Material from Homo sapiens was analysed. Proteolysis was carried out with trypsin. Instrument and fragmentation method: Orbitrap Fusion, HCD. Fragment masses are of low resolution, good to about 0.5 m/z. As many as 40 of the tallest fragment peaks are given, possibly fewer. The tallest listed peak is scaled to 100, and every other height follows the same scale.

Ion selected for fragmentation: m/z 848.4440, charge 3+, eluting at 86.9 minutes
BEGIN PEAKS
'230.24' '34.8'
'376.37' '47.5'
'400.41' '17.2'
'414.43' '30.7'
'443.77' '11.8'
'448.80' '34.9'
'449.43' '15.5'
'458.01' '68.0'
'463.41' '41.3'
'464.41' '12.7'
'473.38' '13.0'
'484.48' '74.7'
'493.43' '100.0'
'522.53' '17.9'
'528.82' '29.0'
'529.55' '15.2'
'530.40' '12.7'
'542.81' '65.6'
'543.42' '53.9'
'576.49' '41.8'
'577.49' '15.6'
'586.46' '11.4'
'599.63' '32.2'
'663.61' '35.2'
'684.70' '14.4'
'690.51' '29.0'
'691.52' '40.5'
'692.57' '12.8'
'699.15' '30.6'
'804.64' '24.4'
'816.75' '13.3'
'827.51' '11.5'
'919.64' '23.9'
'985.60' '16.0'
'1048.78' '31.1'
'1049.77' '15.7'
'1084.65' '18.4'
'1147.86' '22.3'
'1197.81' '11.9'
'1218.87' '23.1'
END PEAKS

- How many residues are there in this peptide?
  Its length is 19 residues.

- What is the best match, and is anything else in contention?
  (+229.16)-NGEC(+57.02)HSAVIQAVEDLDLSK(+229.16) (99%)

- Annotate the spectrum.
  376.37: y1 +K(+229.16), 463.41: y2 +S, 576.49: y3 +L, 691.52: y4 +D, 804.64: y5 +L, 919.64: y6 +D, 1048.78: y7 +E, 1147.86: y8 +V, 1218.87: y9 +A, 827.51: b5, 414.43: b5(2+), 458.01: b6(2+) +S, 985.60: b7 +A, 493.43: b7(2+), 1084.65: b8 +V, 542.81: b8(2+), 1197.81: b9 +I, 599.63: b9(2+), 663.61: b10(2+) +Q, 699.15: b11(2+) +A, 464.41: y2 isotope, 577.49: y3 isotope, 692.57: y4 isotope, 1049.77: y7 isotope

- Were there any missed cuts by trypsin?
  Missed cleavages: none.